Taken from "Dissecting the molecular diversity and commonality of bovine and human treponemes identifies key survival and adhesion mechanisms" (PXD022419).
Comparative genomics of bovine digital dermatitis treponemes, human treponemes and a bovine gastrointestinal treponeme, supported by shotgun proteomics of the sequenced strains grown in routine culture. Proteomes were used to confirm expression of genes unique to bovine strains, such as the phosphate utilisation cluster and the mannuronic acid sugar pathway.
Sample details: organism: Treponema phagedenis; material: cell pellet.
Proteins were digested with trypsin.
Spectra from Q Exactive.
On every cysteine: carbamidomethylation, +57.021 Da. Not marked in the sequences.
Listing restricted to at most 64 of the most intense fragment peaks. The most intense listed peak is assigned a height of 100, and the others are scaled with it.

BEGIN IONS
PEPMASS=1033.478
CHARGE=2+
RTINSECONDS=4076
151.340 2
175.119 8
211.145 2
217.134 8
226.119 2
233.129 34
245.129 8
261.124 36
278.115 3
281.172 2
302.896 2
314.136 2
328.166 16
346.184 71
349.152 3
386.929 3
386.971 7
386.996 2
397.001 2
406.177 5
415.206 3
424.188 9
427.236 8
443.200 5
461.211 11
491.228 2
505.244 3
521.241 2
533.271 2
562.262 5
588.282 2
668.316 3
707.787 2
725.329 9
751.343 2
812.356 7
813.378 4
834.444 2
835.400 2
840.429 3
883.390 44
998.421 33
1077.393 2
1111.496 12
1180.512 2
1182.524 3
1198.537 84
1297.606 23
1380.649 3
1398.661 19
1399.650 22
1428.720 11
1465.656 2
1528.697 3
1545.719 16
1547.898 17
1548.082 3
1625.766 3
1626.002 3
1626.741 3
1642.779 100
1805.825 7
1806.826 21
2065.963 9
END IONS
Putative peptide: YPYPFTVSLDASYTN(+0.98)GNR
P(correct): 99%
Other contenders: none
Modifications: deamidation on N15 | Backbone bonds with an ion: 15 of 17 | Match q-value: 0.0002 | Source protein: PASTA domain protein (FUT82_08320, A0A0B7GVH5) | Neutral mass: 2064.941 Da | Stretches of unproven order: Y1-P2, G16-N17
Peak annotations: 175.119 = y1, 346.184 = y3, 461.211 = y4, 562.262 = y5, 725.329 = y6, 812.356 = y7, 883.390 = y8, 998.421 = y9, 1111.496 = y10, 1198.537 = y11, 1297.606 = y12, 1398.661 = y13, 1545.719 = y14, 1642.779 = y15, 1805.825 = y16, 261.124 = b2, 424.188 = b3, 521.241 = b4, 668.316 = b5, 443.200 = y4-18, 1380.649 = y13-18, 1528.697 = y14-17, 1625.766 = y15-17, 813.378 = y15-17(2+), 406.177 = b3-18, 751.343 = b6-18, 233.129 = a2, 2065.963 = precursor, 217.134 = internal-PF-28, 245.129 = internal-PF, 505.244 = internal-PYPF